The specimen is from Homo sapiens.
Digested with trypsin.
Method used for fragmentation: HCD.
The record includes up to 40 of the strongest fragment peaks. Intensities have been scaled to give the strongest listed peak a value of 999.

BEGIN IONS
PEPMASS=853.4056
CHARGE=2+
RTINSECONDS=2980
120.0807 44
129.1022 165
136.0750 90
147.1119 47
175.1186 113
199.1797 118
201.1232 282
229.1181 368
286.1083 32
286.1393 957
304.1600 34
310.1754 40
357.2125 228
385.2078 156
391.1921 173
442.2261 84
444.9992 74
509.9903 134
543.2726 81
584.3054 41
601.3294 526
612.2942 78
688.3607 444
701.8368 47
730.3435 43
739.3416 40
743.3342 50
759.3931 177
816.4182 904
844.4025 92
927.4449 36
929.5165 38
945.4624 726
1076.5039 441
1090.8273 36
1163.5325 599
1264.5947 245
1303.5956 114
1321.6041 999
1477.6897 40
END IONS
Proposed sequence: DLGVGTSMEGASPLSER
Certainty: almost certain, 99%
Chemical formula: C69H116N20O28S
Monoisotopic mass: 1704.7989 Da
Bond coverage: 14 of 16
Source protein: Fanconi anemia group E protein (FANCE, Q9HB96)
Peak identities:
y13 1321.6041
b3 286.1393
y8 816.4182
y9 945.4624
y11 1163.5325
y5 601.3294
y6 688.3607
y10 1076.5039
b2 229.1181
a2 201.1232
a4 357.2125
y7 759.3931
y3 391.1921
b4 385.2078
y13-H2O 1303.5956
y1 175.1186
parent-H2O++ 844.4025
b5 442.2261
b6 543.2726
b7-H2O 612.2942
b8-H2O 743.3342
y14-H2O++ 701.8368
y15-H2O++ 730.3435
y5-NH3 584.3054
y15 1477.6897
y15++ 739.3416
y9-H2O 927.4449
y2 304.1600